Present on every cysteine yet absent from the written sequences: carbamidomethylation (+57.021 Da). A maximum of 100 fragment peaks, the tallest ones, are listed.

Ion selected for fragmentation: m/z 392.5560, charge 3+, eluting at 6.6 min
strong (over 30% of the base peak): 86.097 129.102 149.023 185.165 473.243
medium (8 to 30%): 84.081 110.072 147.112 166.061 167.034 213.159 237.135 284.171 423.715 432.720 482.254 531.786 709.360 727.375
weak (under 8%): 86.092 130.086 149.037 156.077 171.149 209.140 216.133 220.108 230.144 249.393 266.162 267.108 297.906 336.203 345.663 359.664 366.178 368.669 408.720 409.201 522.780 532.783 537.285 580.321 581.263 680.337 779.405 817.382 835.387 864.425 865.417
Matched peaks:
  147.11 y1
  284.17 y2
  727.38 y6
  864.43 y7
  432.72 y7 2+
  482.25 y8 2+
  531.79 y9 2+
  213.16 b2
  129.10 y1-H2O
  130.09 y1-NH3
  266.16 y2-H2O
  580.32 y5-H2O
  709.36 y6-H2O
  423.72 y7-H2O 2+
  473.24 y8-H2O 2+
  522.78 y9-H2O 2+
  185.17 a2
  209.14 int. VH-CO
  237.14 int. VH
  267.11 int. HE
  336.20 int. VVH
  366.18 int. VHE
  84.08 imm. K-NH3
  86.10 imm. L/I
  110.07 imm. H
Matches: {"LVVHEAKDHK": "99%"}
Chemical formula: C52H86N16O15; Precursor mass error: +0.3 ppm; Backbone bonds with an ion: 6 of 9; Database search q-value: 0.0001; Source protein: T-complex protein 1 subunit theta (100116313, A0A7M7J578); Residues: 146-155; Taxon: Nasonia vitripennis; Order not fixed by the main ion series: E5-D8

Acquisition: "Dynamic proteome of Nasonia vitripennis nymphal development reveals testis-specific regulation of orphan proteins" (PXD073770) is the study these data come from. Biological source: Nasonia vitripennis. The enzyme used for digestion was trypsin. The mass spectrometer used for acquisition was Q Exactive HF.